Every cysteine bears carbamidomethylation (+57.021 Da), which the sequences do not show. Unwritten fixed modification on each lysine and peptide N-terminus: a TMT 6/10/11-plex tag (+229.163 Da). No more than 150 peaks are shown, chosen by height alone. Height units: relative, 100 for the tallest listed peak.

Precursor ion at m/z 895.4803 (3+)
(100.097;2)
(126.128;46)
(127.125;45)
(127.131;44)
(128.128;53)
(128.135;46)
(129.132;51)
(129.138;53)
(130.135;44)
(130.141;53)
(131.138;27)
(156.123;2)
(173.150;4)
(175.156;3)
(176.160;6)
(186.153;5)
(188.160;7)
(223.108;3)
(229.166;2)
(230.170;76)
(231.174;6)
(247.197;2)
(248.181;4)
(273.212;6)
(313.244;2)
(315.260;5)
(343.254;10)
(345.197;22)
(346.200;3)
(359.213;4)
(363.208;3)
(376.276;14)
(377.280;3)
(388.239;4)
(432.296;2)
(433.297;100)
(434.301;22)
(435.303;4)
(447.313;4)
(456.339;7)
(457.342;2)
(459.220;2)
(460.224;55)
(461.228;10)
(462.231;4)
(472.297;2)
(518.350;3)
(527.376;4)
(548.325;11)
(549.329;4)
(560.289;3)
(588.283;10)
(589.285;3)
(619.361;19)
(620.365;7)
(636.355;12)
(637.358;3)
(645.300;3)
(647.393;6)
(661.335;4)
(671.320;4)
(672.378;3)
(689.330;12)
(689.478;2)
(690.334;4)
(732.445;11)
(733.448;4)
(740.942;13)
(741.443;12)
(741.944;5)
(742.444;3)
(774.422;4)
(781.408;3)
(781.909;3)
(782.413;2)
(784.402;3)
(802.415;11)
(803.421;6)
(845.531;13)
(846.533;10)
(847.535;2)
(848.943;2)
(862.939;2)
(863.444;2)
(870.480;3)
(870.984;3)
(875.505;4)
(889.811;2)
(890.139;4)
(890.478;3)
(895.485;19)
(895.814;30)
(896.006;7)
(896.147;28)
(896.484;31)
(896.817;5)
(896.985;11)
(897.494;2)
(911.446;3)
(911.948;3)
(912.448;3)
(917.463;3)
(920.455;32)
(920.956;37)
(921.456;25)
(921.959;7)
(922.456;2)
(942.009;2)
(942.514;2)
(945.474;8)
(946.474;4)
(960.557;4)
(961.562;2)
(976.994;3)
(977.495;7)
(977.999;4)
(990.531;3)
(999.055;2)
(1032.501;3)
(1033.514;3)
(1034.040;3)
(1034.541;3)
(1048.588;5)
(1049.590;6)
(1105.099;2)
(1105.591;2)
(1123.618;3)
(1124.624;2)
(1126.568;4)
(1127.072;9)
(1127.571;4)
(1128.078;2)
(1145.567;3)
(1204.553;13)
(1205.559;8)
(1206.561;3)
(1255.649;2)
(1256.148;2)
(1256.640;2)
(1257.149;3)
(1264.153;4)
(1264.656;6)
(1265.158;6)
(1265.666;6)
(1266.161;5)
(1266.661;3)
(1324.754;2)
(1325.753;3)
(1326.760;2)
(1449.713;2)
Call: DDQTLE[+14.0157]SGDKYDIIADGK, 0.90
Formula: C108[13C]12H193N24[15N]3O41
Matched intensity: 85%
Bonds covered: 16 of 17
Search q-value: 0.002
Protein: Titin (Ttn, A2ASS6)
Protein's organism: Mus musculus
Stretches of unproven order: G8-D9
Interpreted peaks:
y2: 433.297
tag ion: 230.170
b2: 460.224
tag reporter: 128.128
tag reporter: 130.141
tag reporter: 129.138
tag reporter: 129.132
tag reporter: 126.128
tag reporter: 128.135
tag reporter: 127.125
tag reporter: 127.131
tag reporter: 130.135
b12^2 isotope: 920.956
b12^2: 920.455
precursor^3 3rd isotope: 896.484
precursor^3 isotope: 895.814
precursor^3 2nd isotope: 896.147
tag reporter: 131.138
b12^2 2nd isotope: 921.456
y2 isotope: 434.301
b1: 345.197
y4: 619.361
precursor^3: 895.485
y1: 376.276
b9: 1204.553
y6: 845.531
y9^2: 740.942
y9^2 isotope: 741.443
int(DKY): 636.355
b4: 689.330
y3: 548.325
y5: 732.445
b5: 802.415
b2 isotope: 461.228
b3: 588.283
y6 isotope: 846.533
b16^2 isotope: 1127.072
b6: 945.474
b9 isotope: 1205.559
y4 isotope: 620.365
b12^2 3rd isotope: 921.959
b13^2 isotope: 977.495
tag ion isotope: 231.174
b5 isotope: 803.421
y9^2 2nd isotope: 741.944
b16^2 2nd isotope: 1127.571
b6 isotope: 946.474
y7: 960.557
b13^2 2nd isotope: 977.999
y5 isotope: 733.448
b16^2: 1126.568
b4-H2O: 671.320
a5: 774.422
b2 2nd isotope: 462.231
a4: 661.335
y2 2nd isotope: 435.303
precursor-NH3^3 isotope: 890.139
b4 isotope: 690.334
y3 isotope: 549.329
b13^2: 976.994
b10^2: 781.408
y8: 1123.618
int(DKY) isotope: 637.358
b10^2 isotope: 781.909
b3 isotope: 589.285
b12-H2O^2 2nd isotope: 912.448
b7: 1032.501
y1 isotope: 377.280
b12-H2O^2 isotope: 911.948
b9 2nd isotope: 1206.561
y12^2 isotope: 870.984
y9^2 3rd isotope: 742.444
b1 isotope: 346.200
a3: 560.289
b12-H2O^2: 911.446
precursor-NH3^3 2nd isotope: 890.478
b5-H2O: 784.402
y12^2: 870.480
b11^2: 862.939
y6 2nd isotope: 847.535
y13^2 isotope: 942.514
y13^2: 942.009
y7 isotope: 961.562
precursor-NH3^3: 889.811
b11^2 isotope: 863.444
b10^2 2nd isotope: 782.413
b16^2 3rd isotope: 1128.078
y8 isotope: 1124.624

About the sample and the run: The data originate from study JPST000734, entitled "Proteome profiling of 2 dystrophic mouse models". Species sampled: Mus musculus. The sample: strain: C57BL/6 background; material: tibialis anterior muscle; health: mixed: healthy and Duchenne muscular dystrophy models; multiplexed genotypes: wild type, mdx, mdx52 (3 mice each); fraction: IEF fraction 10. Digestion protease: trypsin. The instrument in this experiment was Q Exactive; ions were fragmented by HCD.